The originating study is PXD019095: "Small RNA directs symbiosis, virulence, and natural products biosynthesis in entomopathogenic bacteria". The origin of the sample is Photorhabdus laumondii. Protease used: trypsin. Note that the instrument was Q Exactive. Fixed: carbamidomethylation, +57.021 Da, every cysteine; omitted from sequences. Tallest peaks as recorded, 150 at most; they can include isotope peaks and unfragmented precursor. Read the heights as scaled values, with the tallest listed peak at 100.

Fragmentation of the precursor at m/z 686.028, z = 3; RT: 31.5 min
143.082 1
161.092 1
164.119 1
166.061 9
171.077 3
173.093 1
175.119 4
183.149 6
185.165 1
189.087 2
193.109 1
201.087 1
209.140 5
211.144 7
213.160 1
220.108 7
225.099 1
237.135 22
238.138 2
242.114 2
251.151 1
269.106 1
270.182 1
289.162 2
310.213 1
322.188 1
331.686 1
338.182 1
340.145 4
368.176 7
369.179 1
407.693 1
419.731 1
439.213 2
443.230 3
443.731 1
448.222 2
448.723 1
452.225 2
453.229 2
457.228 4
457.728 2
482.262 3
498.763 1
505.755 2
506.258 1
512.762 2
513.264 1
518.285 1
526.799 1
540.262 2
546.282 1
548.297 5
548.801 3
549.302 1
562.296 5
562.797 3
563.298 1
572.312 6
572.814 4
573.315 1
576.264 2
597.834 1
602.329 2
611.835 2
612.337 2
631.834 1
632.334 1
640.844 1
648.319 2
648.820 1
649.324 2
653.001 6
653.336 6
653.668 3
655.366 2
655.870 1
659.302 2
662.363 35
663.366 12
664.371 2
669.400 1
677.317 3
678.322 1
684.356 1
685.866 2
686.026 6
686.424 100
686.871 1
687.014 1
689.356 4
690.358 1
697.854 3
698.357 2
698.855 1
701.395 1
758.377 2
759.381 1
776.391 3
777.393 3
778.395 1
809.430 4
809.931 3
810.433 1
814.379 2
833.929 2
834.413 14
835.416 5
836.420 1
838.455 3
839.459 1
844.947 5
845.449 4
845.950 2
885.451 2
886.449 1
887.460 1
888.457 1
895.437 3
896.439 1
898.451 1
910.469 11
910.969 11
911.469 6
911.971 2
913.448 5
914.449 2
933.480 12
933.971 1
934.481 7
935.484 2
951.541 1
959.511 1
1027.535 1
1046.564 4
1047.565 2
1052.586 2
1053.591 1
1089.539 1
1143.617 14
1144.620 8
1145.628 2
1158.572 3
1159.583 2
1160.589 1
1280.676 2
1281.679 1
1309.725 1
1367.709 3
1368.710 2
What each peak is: 175.119 is y(1) +R | 289.162 is y(3) +GG | 452.225 is y(4) +Y | 662.363 is y(6) +PL | 331.686 is y(6)²⁺ | 777.393 is y(7) +D | 834.413 is y(8) +G | 933.480 is y(9) +V | 1046.564 is y(10) +L | 1143.617 is y(11) +P | 572.312 is y(11)²⁺ | 1280.676 is y(12) +H | 640.844 is y(12)²⁺ | 1367.709 is y(13) +S | 684.356 is y(13)²⁺ | 809.430 is y(15)²⁺ +HI | 844.947 is y(16)²⁺ +A | 910.469 is y(17)²⁺ +M | 653.001 is y(18)³⁺ +H | 237.135 is b(2) +VH | 368.176 is b(3) +M | 439.213 is b(4) +A | 220.108 is b(4)²⁺ | 689.356 is b(6) +HI | 776.391 is b(7) +S | 913.448 is b(8) +H | 457.228 is b(8)²⁺ | 505.755 is b(9)²⁺ +P | 562.296 is b(10)²⁺ +L | 611.835 is b(11)²⁺ +V | 697.854 is b(13)²⁺ +GD | 631.834 is y(12)-H2O²⁺ | 758.377 is b(7)-H2O | 895.437 is b(8)-H2O | 448.222 is b(8)-H2O²⁺ | 209.140 is a(2) | 885.451 is a(8) | 686.026 is precursor³⁺ | 183.149 is int. PL-CO | 185.165 is int. LV-CO | 211.144 is int. PL | 213.160 is int. LV | 225.099 is int. SH | 251.151 is int. HI | 269.106 is int. HM | 270.182 is int. LVG | 310.213 is int. PLV | 322.188 is int. AHI | 338.182 is int. HIS | 340.145 is int. HMA | 369.179 is int. VGDP | 453.229 is int. MAHI | 482.262 is int. PLVGD | 238.138 is b(2) iso1 | 448.723 is b(8)-H2O²⁺ iso1 | 457.728 is b(8)²⁺ iso1 | 506.258 is b(9)²⁺ iso1 | 562.797 is b(10)²⁺ iso1 | 563.298 is b(10)²⁺ iso2 | 572.814 is y(11)²⁺ iso1 | 573.315 is y(11)²⁺ iso2 | 612.337 is b(11)²⁺ iso1 | 632.334 is y(12)-H2O²⁺ iso1 | 653.336 is y(18)³⁺ iso1 | 653.668 is y(18)³⁺ iso2 | 663.366 is y(6) iso1 | 664.371 is y(6) iso2 | 690.358 is b(6) iso1 | 698.357 is b(13)²⁺ iso1 | 698.855 is b(13)²⁺ iso2 | 759.381 is b(7)-H2O iso1 | 778.395 is y(7) iso1 | 809.931 is y(15)²⁺ iso1 | 810.433 is y(15)²⁺ iso2 | 835.416 is y(8) iso1 | 836.420 is y(8) iso2 | 845.449 is y(16)²⁺ iso1 | 845.950 is y(16)²⁺ iso2 | 886.449 is a(8) iso1 | 887.460 is a(8) iso2 | 888.457 is a(8) iso3 | 896.439 is b(8)-H2O iso1 | 910.969 is y(17)²⁺ iso1 | 911.469 is y(17)²⁺ iso2 | 911.971 is y(17)²⁺ iso3 | 914.449 is b(8) iso1 | 934.481 is y(9) iso1 | 935.484 is y(9) iso2 | 1047.565 is y(10) iso1 | 1144.620 is y(11) iso1 | 1145.628 is y(11) iso2 | 1281.679 is y(12) iso1 | 1368.710 is y(13) iso1
Top hit: VHMAHISHPLVGDPLYGGR (prob. 90%)
Formula: C92H142N28O24S
Calculated monoisotopic mass: 2055.0472 Da
Explained intensity: 65%
Bond coverage: 15 of 18
Protein match: Pseudouridine synthase (rluD, A0A6L9JLH2)
Location: 238-256
Species: Photorhabdus laumondii
Neutral mass: 2055.062 Da
Order not fixed by the main ion series: H5-I6, P14-L15